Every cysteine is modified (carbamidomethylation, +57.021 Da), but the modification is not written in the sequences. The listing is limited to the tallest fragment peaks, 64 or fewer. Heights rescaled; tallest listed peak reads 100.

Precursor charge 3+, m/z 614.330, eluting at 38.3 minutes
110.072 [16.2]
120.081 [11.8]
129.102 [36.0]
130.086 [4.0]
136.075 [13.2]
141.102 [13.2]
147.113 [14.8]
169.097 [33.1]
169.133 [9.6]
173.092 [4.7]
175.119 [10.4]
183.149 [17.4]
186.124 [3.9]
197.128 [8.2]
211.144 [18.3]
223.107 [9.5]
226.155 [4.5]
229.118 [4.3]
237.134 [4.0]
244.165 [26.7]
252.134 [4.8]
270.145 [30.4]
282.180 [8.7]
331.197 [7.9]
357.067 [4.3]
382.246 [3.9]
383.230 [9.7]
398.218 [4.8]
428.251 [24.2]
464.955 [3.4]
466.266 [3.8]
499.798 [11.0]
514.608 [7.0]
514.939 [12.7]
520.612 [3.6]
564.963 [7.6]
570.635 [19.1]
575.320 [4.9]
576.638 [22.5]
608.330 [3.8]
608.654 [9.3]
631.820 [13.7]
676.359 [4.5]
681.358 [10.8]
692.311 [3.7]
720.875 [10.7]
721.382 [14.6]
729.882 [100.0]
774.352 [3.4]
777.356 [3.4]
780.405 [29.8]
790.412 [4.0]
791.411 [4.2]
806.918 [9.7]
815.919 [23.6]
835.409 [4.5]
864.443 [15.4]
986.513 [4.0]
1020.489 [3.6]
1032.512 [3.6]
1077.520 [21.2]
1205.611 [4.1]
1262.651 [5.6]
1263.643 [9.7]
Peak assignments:
y1	147.113
y2	244.165
y3	331.197
y4	428.251
y5	575.320
y6	676.359
y7	790.412
y9	1020.489
y10	1077.520
y11	1205.611
y12	1262.651
y12^2+	631.820
y13^2+	681.358
y14^2+	729.882
y15^2+	780.405
y16^2+	815.919
y17^2+	864.443
y17^3+	576.638
b2	211.144
b3	282.180
b4	383.230
y1-H2O	129.102
y1-NH3	130.086
y2-H2O	226.155
y14-H2O^2+	720.875
y14-NH3^2+	721.382
y16-H2O^2+	806.918
a2	183.149
p-H2O^3+	608.330
p-NH3^3+	608.654
internal PA-CO	141.102
internal PA	169.097
internal PV-CO	169.133
internal AT	173.092
internal GK	186.124
internal PV	197.128
internal PAT-H2O	252.134
internal PAT	270.145
internal PVGK	382.246
internal PATPV	466.266
imm F	120.081
Top candidate: LPATPVGKGTENTFPSPK (0.99)
Chemical formula: C83H133N21O26
Explained intensity: 78%
Bond coverage: 16 of 17
Protein: Nuclear distribution protein nudE-like 1 (NDEL1, Q9GZM8)
Measured neutral mass: 1839.968 Da
Order not fixed by the main ion series: T10-E11

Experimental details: The sample was taken from Homo sapiens. For these spectra the fragmentation method was HCD.